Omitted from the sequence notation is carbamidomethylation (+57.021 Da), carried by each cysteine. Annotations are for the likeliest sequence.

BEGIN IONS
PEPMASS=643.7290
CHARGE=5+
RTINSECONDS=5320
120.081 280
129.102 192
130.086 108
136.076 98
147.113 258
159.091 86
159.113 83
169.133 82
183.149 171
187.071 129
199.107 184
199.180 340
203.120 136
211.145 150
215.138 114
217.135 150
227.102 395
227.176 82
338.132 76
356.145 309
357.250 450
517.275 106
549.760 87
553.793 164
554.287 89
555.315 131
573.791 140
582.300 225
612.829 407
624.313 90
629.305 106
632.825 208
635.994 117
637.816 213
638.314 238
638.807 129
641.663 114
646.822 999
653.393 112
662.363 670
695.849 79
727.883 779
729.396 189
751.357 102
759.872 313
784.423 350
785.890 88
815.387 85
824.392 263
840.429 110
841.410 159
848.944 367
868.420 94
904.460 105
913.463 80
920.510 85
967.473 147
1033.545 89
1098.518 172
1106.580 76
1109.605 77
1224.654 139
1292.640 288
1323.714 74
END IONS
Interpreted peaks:
120.081	immonium F
129.102	y1-H2O
130.086	y1-NH3
147.113	y1
159.091	immonium W
183.149	internal PL-CO
187.071	internal GE
199.107	internal EP-CO
211.145	internal PL
227.102	internal EP
356.145	internal EPE
357.250	y3
553.793	b9(2+)
554.287	internal NWRP
555.315	y9(2+)
573.791	b10-NH3(2+)
582.300	b10(2+)
612.829	y10(2+)
637.816	b11-H2O(2+)
638.314	b11-NH3(2+)
641.663	y16(3+)
646.822	b11(2+)
653.393	y6
662.363	y11(2+)
727.883	y12(2+)
751.357	b13-NH3(2+)
759.872	b13(2+)
784.423	y13(2+)
815.387	b14-H2O(2+)
824.392	b14(2+)
840.429	y14-NH3(2+)
848.944	y14(2+)
904.460	y15-H2O(2+)
913.463	y15(2+)
920.510	b7
1106.580	b9
1224.654	y10
1292.640	b11
1323.714	y11
Proposed peptide: FRKLNFNGEGEPEELMVDNWRPAQPLK (99%)
Chemical formula: C144H220N40O42S; Calculated monoisotopic mass: 3213.6030 Da; Precursor mass error: +1.8 ppm; Explained intensity: 75%; Protein: Carbonic anhydrase 2 (CA2, P00918); Residues: 225-251; Organism: Homo sapiens; Measured neutral mass: 3213.609 Da

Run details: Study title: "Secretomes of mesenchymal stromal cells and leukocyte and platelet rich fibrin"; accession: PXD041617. The biological source of the sample is Homo sapiens. The sample: material: L-PRF conditioned medium; extract: conditioned medium, 3 kDa ultrafiltration. The enzyme used for digestion was trypsin. Data were collected with HCD fragmentation on LTQ Orbitrap Elite.